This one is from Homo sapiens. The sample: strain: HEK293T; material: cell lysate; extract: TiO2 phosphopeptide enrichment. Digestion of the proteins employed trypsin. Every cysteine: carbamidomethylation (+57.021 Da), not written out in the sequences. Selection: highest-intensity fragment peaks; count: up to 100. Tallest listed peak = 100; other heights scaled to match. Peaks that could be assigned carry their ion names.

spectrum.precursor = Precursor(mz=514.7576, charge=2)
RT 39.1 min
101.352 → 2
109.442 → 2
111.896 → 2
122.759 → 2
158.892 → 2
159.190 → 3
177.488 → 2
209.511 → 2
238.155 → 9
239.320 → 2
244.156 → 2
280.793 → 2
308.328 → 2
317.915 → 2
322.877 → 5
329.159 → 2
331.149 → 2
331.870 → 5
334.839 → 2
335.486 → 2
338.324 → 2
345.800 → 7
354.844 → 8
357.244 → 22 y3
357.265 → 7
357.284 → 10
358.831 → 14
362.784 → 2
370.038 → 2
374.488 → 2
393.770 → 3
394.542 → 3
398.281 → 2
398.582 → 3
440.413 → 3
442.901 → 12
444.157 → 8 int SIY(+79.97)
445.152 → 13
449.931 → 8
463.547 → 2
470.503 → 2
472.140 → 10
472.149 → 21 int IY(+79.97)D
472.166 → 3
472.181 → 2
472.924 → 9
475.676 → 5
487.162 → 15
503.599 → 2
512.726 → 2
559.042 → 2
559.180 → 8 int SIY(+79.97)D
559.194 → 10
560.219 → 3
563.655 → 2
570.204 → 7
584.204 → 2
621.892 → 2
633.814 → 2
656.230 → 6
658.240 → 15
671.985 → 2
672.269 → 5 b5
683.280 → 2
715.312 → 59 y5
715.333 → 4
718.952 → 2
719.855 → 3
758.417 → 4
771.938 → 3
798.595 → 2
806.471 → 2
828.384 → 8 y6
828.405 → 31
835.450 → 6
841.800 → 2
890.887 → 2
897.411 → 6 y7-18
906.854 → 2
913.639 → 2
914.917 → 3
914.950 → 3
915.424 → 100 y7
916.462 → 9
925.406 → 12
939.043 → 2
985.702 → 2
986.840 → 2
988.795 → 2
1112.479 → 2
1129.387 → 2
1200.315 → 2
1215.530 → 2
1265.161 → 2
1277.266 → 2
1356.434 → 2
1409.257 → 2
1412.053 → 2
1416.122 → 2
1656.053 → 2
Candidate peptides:
1. ISIY(+79.97)DPLK	90%
Calculated monoisotopic mass: 1027.4991 Da
Precursor mass error: +1.5 ppm
Backbone bonds with an ion: 4 of 7
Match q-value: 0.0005
From protein: Bromodomain and PHD finger-containing protein 3 (BRPF3, Q9ULD4)
Protein's organism: Homo sapiens
Measured neutral mass: 1027.501 Da
Residues whose order the peaks leave open: Y4-D5, P6-K8